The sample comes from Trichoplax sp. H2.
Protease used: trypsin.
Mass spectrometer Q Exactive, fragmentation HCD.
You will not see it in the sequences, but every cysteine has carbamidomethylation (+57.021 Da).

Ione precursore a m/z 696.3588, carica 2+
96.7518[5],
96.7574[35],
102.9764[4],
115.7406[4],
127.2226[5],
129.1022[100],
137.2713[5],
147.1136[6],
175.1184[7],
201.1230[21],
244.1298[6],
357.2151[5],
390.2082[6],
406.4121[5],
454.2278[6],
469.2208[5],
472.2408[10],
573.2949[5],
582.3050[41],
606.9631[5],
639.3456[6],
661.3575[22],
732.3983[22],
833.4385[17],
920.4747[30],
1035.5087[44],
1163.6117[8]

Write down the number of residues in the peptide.
It contains 13 residues.

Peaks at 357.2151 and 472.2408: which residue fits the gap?
The residue mass of aspartate (D) is 115.0269, which matches the gap of 115.0257.

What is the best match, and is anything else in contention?
#1 DIKDSTAGTLSQR (confidence 0.99)

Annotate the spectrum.
175.1184: y1 | 390.2082: y3 | 661.3575: y6 | 732.3983: y7 | 833.4385: y8 | 920.4747: y9 | 1035.5087: y10 | 1163.6117: y11 | 582.3050: y11++ | 357.2151: b3 | 472.2408: b4 | 573.2949: y11-H2O++ | 454.2278: b4-H2O | 201.1230: a2 | 244.1298: int. KD

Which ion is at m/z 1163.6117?
That's y11 at m/z 1163.6117, in other words the last 11 residues (KDSTAGTLSQR), charge 1+.